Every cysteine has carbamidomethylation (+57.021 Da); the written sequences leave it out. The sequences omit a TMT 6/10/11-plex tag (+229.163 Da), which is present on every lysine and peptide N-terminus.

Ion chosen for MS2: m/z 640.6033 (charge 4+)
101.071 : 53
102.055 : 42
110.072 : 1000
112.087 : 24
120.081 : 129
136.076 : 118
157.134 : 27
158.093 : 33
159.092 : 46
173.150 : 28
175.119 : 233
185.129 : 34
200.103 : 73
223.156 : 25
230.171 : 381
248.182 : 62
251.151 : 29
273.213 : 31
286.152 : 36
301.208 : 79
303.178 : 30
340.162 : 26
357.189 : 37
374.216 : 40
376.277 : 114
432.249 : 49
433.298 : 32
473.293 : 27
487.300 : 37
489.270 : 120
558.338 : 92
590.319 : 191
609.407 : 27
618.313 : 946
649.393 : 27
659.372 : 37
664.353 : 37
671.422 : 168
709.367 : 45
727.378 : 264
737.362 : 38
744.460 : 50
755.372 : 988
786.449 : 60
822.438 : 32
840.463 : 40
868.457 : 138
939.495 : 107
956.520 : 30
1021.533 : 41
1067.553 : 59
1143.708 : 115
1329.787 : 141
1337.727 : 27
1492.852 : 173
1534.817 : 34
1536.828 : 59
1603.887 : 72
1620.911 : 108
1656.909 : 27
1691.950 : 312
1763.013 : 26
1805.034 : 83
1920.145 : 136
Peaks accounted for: 101.07: imm. Q, 102.06: imm. E, 110.07: imm. H, 112.09: imm. R-17, 136.08: imm. Y, 157.13: internal-LA-28, 158.09: y1-17, 159.09: imm. W, 175.12: y1, 185.13: internal-LA, 200.10: internal-AQ, 223.16: internal-HL-28, 230.17: cleaved tag, 251.15: internal-HL, 273.21: a1, 286.15: y2-17, 301.21: b1, 303.18: y2, 357.19: y3-17, 374.22: y3, 432.25: b2, 473.29: internal-KD, 487.30: y4, 489.27: b3, 558.34: y5, 590.32: a4, 618.31: b4, 659.37: internal-WKD, 671.42: y6, 727.38: a5, 737.36: b5-18, 755.37: b5, 786.45: y7, 822.44: internal-YWKD, 840.46: a6, 868.46: b6, 939.50: b7, 1067.55: b8, 1143.71: y8, 1329.79: y9, 1492.85: y10, 1603.89: y11-17, 1620.91: y11, 1691.95: y12, 1805.03: y13
Proposed sequence: AMGEHLAQYWKDIAIAQR (confidence 99%)
Elemental formula: C110[13C]8H185N29[15N]2O30S; Calculated mass: 2558.3833 Da; Share of listed intensity explained: 88%; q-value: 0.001; Source protein: ATPase MORC2 (MORC2, Q9Y6X9); Protein's organism: Homo sapiens; Order not shown by the fragments: none

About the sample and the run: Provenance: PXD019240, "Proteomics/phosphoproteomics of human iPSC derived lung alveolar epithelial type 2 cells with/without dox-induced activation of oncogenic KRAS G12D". Sample: Homo sapiens. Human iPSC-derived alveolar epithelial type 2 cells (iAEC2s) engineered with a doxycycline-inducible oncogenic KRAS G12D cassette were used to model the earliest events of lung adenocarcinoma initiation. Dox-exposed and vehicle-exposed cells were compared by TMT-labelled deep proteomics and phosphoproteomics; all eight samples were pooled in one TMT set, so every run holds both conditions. The sample: strain: iPSC line with NKX2-1 GFP and SFTPC tdTomato reporters; material: iPSC-derived alveolar epithelial type 2 cells; genotype: doxycycline-inducible KRAS G12D in AAVS1; extract: whole proteome; tmt mix: doxycycline vs vehicle. The protein sample was treated with trypsin for digestion. What were the spectra measured on? Q Exactive HF-X. Processing: isotope clusters collapsed and converted to charge 1; other peaks left as measured.